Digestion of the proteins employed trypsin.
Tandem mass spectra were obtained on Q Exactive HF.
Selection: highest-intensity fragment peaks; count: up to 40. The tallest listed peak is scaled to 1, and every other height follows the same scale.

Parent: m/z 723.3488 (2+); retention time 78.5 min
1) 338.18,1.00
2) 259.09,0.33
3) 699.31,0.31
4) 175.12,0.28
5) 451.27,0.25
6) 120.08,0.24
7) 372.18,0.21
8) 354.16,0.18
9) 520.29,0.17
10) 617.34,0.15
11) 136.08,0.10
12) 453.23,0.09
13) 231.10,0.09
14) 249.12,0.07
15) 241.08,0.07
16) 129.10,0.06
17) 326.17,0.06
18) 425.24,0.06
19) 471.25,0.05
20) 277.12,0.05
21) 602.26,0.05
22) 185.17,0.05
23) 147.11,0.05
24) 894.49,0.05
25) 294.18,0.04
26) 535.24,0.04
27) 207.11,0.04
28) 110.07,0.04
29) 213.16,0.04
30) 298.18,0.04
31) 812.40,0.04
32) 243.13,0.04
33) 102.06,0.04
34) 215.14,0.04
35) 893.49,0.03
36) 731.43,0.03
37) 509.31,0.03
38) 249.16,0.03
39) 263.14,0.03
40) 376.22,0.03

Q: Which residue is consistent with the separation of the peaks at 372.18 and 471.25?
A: Observed difference: 99.07. Matching residue: valine (V). Residue mass: 99.07.

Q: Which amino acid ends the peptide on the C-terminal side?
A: Arginine (R)

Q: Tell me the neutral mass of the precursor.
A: It is 1444.683 Da, since (m/z − 1.00728) × 2 gives that value.

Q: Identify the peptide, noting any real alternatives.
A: EELVYLPC[+47.9847]IYR
Estimated confidence: fairly high

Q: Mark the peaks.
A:
338.18 → y2
259.09 → b2
699.31 → y5
175.12 → y1
451.27 → y3
372.18 → b3
354.16 → b3-H2O
136.08 → Y immonium
453.23 → b4-H2O
231.10 → a2
241.08 → b2-H2O
471.25 → b4
602.26 → y4
185.17 → int LV-CO
213.16 → int LV
812.40 → y6
243.13 → int EL
102.06 → a1
215.14 → int EL-CO
263.14 → int VY
376.22 → int LVY

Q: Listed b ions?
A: b2, b3 and b4.

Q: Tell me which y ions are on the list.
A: y1, y2, y3, y4, y5 and y6.

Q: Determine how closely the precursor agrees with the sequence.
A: We calculate m/z 723.3527, so the error is -5.4 ppm.

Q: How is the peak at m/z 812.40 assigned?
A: Ion y6 is the peak at m/z 812.40: the last 6 residues (LPCIYR), charge 1+.